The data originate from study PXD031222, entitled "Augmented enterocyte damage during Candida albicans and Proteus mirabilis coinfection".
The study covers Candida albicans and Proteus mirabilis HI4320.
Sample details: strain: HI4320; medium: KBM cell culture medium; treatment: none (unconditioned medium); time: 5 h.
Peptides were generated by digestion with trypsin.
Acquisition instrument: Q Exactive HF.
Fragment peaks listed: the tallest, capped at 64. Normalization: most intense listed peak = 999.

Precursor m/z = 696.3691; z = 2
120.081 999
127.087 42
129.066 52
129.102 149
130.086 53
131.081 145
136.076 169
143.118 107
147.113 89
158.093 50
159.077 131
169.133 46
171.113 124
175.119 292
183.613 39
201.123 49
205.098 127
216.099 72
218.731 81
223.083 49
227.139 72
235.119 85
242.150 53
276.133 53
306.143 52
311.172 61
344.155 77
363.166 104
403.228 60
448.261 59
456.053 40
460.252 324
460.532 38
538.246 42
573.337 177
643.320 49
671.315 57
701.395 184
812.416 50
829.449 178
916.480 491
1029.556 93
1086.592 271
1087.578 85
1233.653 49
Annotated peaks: [(120.081, "imm. F"), (131.081, "a2"), (143.118, "internal GL-CO"), (158.093, "y1-NH3"), (159.077, "b2"), (171.113, "internal GL"), (175.119, "y1"), (201.123, "internal LS"), (205.098, "internal FG"), (216.099, "internal SQ"), (242.150, "internal QI"), (276.133, "internal AFG"), (306.143, "b3"), (344.155, "internal SQQ"), (363.166, "b4"), (403.228, "y3"), (460.252, "y4"), (573.337, "y5"), (701.395, "y6"), (812.416, "y7-NH3"), (829.449, "y7"), (916.480, "y8"), (1029.556, "y9"), (1086.592, "y10"), (1233.653, "y11")]
Candidate sequences:
#1 SAFGLSQQIGVER, probability 99%
Modifications: none | Molecular formula: C60H98N18O20 | Precursor mass error: +2.3 ppm | Share of listed intensity explained: 76% | Bonds covered: 10 of 12 | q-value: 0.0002 | Protein: DNA polymerase I (polA, B4EZ66) | Protein positions: 772-784 | Protein's organism: Proteus mirabilis | Observed mass: 1390.724 Da | Peptide ends: one end was not made by the enzyme | Residues the ladder does not order: S1-A2, V11-E12